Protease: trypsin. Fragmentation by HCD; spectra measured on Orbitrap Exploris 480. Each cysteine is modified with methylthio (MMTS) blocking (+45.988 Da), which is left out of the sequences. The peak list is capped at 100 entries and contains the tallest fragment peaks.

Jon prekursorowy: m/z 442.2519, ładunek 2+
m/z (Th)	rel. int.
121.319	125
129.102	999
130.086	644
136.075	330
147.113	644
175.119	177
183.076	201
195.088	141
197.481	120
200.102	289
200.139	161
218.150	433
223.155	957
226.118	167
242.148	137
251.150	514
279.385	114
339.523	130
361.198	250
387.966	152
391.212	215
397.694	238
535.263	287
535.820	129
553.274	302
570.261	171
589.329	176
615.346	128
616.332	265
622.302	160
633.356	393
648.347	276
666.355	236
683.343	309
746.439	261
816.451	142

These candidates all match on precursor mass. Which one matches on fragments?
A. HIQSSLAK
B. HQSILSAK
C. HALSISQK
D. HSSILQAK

A, HIQSSLAK. Matched b and y ion counts: 7 for A, 4 for B, 2 for C and 4 for D.

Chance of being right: 98%
Fragment ions: {"129.102": "y1-H2O", "223.155": "a2", "130.086": "y1-NH3", "147.113": "y1", "251.150": "b2", "218.150": "y2", "633.356": "y6", "553.274": "b5", "535.263": "b5-H2O", "648.347": "b6-H2O", "616.332": "y6-NH3", "746.439": "y7", "361.198": "b3-H2O", "666.355": "b6", "200.139": "y2-H2O", "242.148": "IQ internal", "615.346": "y6-H2O"}